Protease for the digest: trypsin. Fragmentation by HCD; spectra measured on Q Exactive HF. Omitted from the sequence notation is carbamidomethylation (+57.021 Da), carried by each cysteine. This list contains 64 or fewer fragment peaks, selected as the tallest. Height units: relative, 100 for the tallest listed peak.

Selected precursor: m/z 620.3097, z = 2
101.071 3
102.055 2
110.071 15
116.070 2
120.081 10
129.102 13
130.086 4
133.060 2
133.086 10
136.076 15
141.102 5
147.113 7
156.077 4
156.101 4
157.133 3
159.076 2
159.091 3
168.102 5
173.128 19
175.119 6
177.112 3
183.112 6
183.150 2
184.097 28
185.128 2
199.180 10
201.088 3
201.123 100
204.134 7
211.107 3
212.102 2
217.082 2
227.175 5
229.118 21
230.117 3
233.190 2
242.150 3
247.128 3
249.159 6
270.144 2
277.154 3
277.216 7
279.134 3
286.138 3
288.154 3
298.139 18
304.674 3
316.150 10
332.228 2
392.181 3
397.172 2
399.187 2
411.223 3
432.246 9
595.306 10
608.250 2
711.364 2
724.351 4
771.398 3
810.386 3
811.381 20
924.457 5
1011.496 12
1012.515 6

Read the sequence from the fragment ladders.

The 2+ precursor ion, m/z 620.3097, has neutral mass 1238.605 Da.

From a start of water plus a proton (19.018), the y ions read from the C-terminal end:
y1 147.113: +128.095 = K
y2 204.134: +57.021 = G
y? 432.246: +228.112 = tentatively D + L/I, or E + V, or M + P, order unknown
y? 595.306: +163.060 = Y
y? 724.351: +129.045 = E
y? 811.381: +87.030 = S
y? 924.457: +113.076 = L/I
y? 1011.496: +87.039 = S
Beyond the last y ion, up to the whole peptide (MH+): 228.12 = tentatively D + L/I, or E + V, order unknown

The b ladder begins at 1.007 (a proton) and is read from the N-terminus:
b2 229.118: +228.111 = tentatively D + L/I, or E + V, or M + P, order unknown
b3 316.150: +87.032 = S

Partial sequence: <gap 228.111>SLSEY<gap 228.112>GK. Mass does not tell L from I, so L stands for either.

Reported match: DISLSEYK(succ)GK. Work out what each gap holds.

228.111 = DI (calculated 228.111)
228.112 = K(succ) (calculated 228.111)
The whole peptide comes to 1238.603 Da, against 1238.605 measured.

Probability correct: 99%
Assigned peaks: 201.123 [a2], 229.118 [b2], 811.381 [y6], 298.139 [b3-H2O], 136.076 [immonium Y], 129.102 [y1-H2O], 1011.496 [y8], 316.150 [b3], 595.306 [y4], 432.246 [y3], 204.134 [y2], 147.113 [y1], 924.457 [y7], 724.351 [y5], 130.086 [y1-NH3], 392.181 [internal YK(succ)], 286.138 [internal K(succ)G], 211.107 [b2-H2O], 411.223 [b4-H2O], 288.154 [a3], 102.055 [immonium E], 217.082 [internal SE]